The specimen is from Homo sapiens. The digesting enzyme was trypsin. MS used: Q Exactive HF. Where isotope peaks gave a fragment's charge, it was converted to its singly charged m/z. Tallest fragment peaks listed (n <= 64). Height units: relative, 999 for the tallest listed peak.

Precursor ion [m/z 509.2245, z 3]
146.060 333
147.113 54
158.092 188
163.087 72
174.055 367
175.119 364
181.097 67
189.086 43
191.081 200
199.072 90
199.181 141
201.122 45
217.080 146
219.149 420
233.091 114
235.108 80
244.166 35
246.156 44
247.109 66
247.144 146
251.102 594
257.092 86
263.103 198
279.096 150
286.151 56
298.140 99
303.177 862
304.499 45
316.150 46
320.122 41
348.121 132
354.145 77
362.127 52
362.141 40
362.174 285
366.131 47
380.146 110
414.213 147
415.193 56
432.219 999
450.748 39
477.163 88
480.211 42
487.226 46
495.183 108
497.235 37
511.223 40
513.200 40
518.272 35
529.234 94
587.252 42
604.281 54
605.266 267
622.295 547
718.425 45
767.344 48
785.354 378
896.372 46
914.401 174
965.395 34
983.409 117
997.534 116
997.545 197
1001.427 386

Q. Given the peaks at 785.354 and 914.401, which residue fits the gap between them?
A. For a gap of 129.047, the match is glutamate (E), with residue mass 129.043.

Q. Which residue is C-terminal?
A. Arginine, written R.

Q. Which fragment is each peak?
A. [(175.119, "y1"), (246.156, "y2"), (303.177, "y3"), (432.219, "y4"), (622.295, "y5"), (785.354, "y6"), (914.401, "y7"), (1001.427, "y8"), (247.144, "b2"), (362.174, "b3"), (158.092, "y1-NH3"), (286.151, "y3-NH3"), (414.213, "y4-H2O"), (415.193, "y4-NH3"), (604.281, "y5-H2O"), (605.266, "y5-NH3"), (767.344, "y6-H2O"), (983.409, "y8-H2O"), (219.149, "a2"), (189.086, "int(SE-CO)"), (199.072, "int(SE-H2O)"), (217.080, "int(SE)"), (233.091, "int(YS-H2O)"), (235.108, "int(FD-CO)"), (251.102, "int(YS)"), (263.103, "int(FD)"), (279.096, "int(DY)"), (320.122, "int(W[Trp->Kynurenin]E)"), (348.121, "int(DYS-H2O)"), (354.145, "int(YW[Trp->Kynurenin])"), (366.131, "int(DYS)"), (380.146, "int(YSE)"), (513.200, "int(FDYS)")]

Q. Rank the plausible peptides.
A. VFDYSEYW[Trp->Kynurenin]EGAR (prob. 90%)

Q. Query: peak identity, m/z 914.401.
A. Assignment for m/z 914.401: y7, i.e. the last 7 residues (EYWEGAR), charge 1+.

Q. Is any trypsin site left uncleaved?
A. None were missed.

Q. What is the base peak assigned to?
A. The signal at m/z 432.219 is annotated y4: the last 4 residues (EGAR), charge 1+.

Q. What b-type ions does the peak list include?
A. b2 and b3.